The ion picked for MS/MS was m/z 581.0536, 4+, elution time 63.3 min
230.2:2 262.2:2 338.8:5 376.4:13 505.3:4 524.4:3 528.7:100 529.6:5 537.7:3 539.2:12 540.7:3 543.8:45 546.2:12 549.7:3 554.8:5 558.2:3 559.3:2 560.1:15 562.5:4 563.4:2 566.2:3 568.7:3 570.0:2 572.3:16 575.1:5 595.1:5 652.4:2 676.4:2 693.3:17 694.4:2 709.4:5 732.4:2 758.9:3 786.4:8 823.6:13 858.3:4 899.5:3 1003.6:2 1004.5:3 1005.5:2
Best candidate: (tmt)-AGGYDDRIPENVEHYK(tmt)
Reliability: very high
Competing matches: none close
Formula: C97[13C]8H159N25[15N]2O32; Precursor error: -0.0 ppm; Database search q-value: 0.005; Protein: Alpha-1,3/1,6-mannosyltransferase ALG2 (Alg2, Q9DBE8); Measured neutral mass: 2320.185 Da; Cleavage: one end was not made by the enzyme; Order taken from the database: A1-D5, D6-E10, H14-Y15
Fragment annotation: 338.8 [y3²⁺], 376.4 [y1], 539.2 [y2 or b8²⁺], 543.8 [y11³⁺], 560.1 [b4-H2O], 652.4 [b10²⁺], 676.4 [y3], 693.3 [b5], 694.4 [b5 isotope], 709.4 [b11²⁺], 758.9 [b12²⁺], 823.6 [b13²⁺]

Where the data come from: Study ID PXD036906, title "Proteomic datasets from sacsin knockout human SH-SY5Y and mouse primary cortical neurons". Material from Mus musculus was analysed. Digestion enzyme: trypsin. Ions fragmented via CID. The fragment scans are low resolution (about ±0.5 m/z).